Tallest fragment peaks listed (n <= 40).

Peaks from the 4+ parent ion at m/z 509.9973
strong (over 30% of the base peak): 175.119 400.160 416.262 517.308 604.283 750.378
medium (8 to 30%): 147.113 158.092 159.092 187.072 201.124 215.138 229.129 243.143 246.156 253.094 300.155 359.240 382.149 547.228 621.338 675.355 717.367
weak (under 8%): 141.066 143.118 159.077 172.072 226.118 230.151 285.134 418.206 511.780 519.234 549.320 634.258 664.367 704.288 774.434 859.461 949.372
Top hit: FDHFSEGETKNDLTGLAR (99%)
Molecular formula: C88H133N25O31
Calculated monoisotopic mass: 2035.9599 Da
Bonds covered: 12 of 17
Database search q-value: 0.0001
Source protein: V-type proton ATPase subunit D (VHA-D, Q9XGM1)
Residues: 111-128
Species: Arabidopsis thaliana
Neutral mass: 2035.960 Da
Assigned peaks: internal-TG-H2O (141.07); y1-NH3 (158.09); internal-TG (159.08); y1 (175.12); internal-EG (187.07); internal-LT (215.14); y2-NH3 (229.13); internal-TK (230.15); internal-KN (243.14); y2 (246.16); internal-DH (253.09); internal-HF (285.13); y3 (359.24); b6^2+ (382.15); b3 (400.16); y4 (416.26); y5 (517.31); a4 (519.23); b4 (547.23); b5 (634.26); b12^2+ (704.29); y8 (859.46); b8 (949.37)

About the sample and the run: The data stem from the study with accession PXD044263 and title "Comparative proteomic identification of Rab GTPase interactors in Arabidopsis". Derived from Arabidopsis thaliana. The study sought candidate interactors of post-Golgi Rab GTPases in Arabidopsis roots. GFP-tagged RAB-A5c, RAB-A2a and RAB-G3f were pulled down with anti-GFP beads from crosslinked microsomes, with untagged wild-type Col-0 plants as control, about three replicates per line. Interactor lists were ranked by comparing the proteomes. Liquid-grown seedling roots treated with NAA; DTSSP crosslinking, microsome solubilisation in CHAPS, anti-GFP magnetic bead co-IP; short SDS-PAGE, in-gel trypsin digestion; C18 nanoLC 60 min gradient, Q Exactive HF, top-12 HCD. Conditions of this sample: strain: Col-0; material: roots; treatment: naphthyl acetic acid; dose: 5 µM; time: 3 days after treatment (17 days growth); medium: 0.3x Murashige and Skoog, 1% sucrose, liquid; extract: anti-GFP co-immunoprecipitation of crosslinked microsomes. Protein digestion was performed with trypsin.